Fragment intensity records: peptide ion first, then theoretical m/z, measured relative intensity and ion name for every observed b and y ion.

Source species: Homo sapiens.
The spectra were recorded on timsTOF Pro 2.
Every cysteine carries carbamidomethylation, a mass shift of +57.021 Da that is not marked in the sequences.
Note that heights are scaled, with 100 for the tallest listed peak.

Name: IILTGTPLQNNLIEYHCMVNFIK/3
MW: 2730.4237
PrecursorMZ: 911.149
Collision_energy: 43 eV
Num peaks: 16
340.259 49 b3+
407.265 35 y3+
441.307 18 b4+
498.329 33 b5+
521.308 30 y4+
599.376 60 b6+
620.377 54 y5+
727.352 61 y11++
897.937 100 y14++
910.999 11 b16++
961.966 39 y15++
1048.507 45 y8+
1056.534 43 b18++
1067.035 51 y17++
1196.593 65 y20++
1253.135 54 y21++

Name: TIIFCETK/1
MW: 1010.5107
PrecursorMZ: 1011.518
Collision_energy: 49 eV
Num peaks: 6
328.223 32 b3+
475.292 72 b4+
537.234 63 y4+
684.302 100 y5+
764.365 18 b6+
797.386 74 y6+

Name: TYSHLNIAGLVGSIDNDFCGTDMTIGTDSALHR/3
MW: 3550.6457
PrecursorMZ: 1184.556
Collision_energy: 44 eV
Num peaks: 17
496.299 76 y4+
583.331 36 y5+
602.293 24 b5+
716.336 37 b6+
829.420 65 b7+
856.427 20 y8+
885.936 87 b17++
891.401 49 y16++
900.457 25 b8+
957.479 44 b9+
969.511 23 y9+
1169.631 12 b11+
1201.599 64 y11+
1362.124 63 y26++
1377.131 100 b26++
1418.666 40 y27++
1474.695 46 y14+

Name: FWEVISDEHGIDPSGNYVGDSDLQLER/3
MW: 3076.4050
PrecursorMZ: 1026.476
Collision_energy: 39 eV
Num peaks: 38
334.155 89 b2+
417.246 59 y3+
463.198 44 b3+
545.304 67 y4+
562.266 99 b4+
657.312 48 b11++
658.388 55 y5+
675.350 37 b5+
714.825 76 b12++
733.350 14 y13++
763.352 45 b13++
773.415 33 y6+
806.868 20 b14++
825.392 76 y15++
860.447 41 y7+
882.905 79 y16++
892.400 24 b16++
973.931 71 b17++
975.474 38 y8+
1023.466 82 b18++
1032.496 56 y9+
1101.009 63 y20++
1109.490 28 b20++
1131.564 68 y10+
1143.510 6 b9+
1158.522 66 y21++
1200.532 26 b10+
1202.038 100 y22++
1210.519 75 b22++
1258.580 46 y23++
1294.627 39 y11+
1308.115 41 y24++
1313.616 39 b11+
1372.636 35 y25++
1408.670 65 y12+
1428.643 24 b12+
1465.692 54 y13+
1552.724 29 y14+

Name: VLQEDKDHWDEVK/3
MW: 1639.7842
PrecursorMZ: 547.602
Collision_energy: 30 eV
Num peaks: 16
341.218 40 b3+
375.224 79 y3+
490.251 33 y4+
528.759 36 y8++
586.273 42 y9++
650.794 51 y10++
676.330 43 y5+
698.312 63 b11++
714.823 72 y11++
771.365 100 y12++
813.389 71 y6+
928.416 36 y7+
965.469 43 b8+
1056.511 22 y8+
1171.538 14 y9+
1300.580 37 y10+

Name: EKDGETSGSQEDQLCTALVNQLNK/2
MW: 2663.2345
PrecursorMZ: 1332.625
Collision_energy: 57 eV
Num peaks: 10
502.298 85 y4+
559.236 55 b5+
616.341 33 y5+
715.410 100 y6+
747.316 54 b7+
828.494 77 y7+
899.531 21 y8+
1160.609 54 y10+
1263.497 72 b12+
1645.821 40 y14+

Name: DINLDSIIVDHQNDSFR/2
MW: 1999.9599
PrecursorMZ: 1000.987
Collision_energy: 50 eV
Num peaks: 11
343.161 75 b3+
571.272 81 b5+
638.289 84 y5+
658.304 100 b6+
766.348 77 y6+
884.472 57 b8+
903.407 58 y7+
983.541 52 b9+
1018.434 63 y8+
1117.502 63 y9+
1230.586 76 y10+

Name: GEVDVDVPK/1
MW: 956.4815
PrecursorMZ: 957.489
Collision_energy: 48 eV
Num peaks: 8
343.234 99 y3+
401.167 45 b4+
458.261 59 y4+
500.235 66 b5+
557.329 91 y5+
615.262 100 b6+
714.330 43 b7+
771.425 55 y7+

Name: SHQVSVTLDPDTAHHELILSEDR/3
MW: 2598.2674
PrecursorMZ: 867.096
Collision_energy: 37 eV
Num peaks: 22
225.098 47 b2+
353.157 87 b3+
452.225 72 b4+
539.257 58 b5+
556.291 100 y9++
619.305 22 y5+
624.820 15 y10++
710.863 58 y12++
732.389 36 y6+
813.387 44 b15++
816.902 89 y14++
845.473 23 y7+
877.908 50 b16++
930.958 50 y16++
934.450 57 b17++
967.484 30 b9+
981.482 40 y17++
1074.532 92 y19++
1111.574 32 y9+
1124.066 57 y20++
1188.095 56 y21++
1319.670 51 y11+

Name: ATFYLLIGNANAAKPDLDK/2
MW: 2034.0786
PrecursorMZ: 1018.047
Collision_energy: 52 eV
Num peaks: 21
320.160 29 b3+
375.224 32 y3+
483.224 100 b4+
587.304 40 y5+
596.308 65 b5+
709.392 78 b6+
715.398 35 y6+
786.436 10 y7+
822.476 46 b7+
857.473 15 y8+
879.497 27 b8+
971.516 34 y9+
1042.553 13 y10+
1064.578 21 b10+
1156.596 14 y11+
1178.620 16 b11+
1213.617 42 y12+
1249.658 45 b12+
1326.701 14 y13+
1439.785 16 y14+
1552.869 21 y15+

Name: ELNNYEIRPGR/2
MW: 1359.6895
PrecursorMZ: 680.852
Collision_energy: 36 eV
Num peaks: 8
329.193 100 y3+
485.294 68 y4+
598.378 68 y5+
634.283 60 b5+
763.326 59 b6+
1004.527 56 y8+
1118.570 79 y9+
1186.585 50 b10+

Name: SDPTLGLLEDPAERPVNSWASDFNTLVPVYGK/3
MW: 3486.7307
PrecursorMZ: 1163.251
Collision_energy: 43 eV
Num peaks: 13
514.251 96 b5+
563.319 61 y5+
571.272 68 b6+
684.356 34 b7+
797.440 100 b8+
926.483 32 b9+
1118.548 14 b21++
1175.595 85 y21++
1224.121 40 y22++
1252.657 25 y11+
1281.635 25 y23++
1413.683 39 b26++
1487.751 36 y27++

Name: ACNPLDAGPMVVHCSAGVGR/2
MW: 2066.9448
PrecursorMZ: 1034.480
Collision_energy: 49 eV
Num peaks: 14
232.075 64 b2+
346.118 100 b3+
459.267 69 y5+
546.299 56 y6+
556.255 37 b5+
671.282 67 b6+
706.330 10 y7+
742.319 61 b7+
799.340 93 b8+
843.389 40 y8+
942.457 23 y9+
1041.526 96 y10+
1269.619 77 y12+
1397.678 39 y14+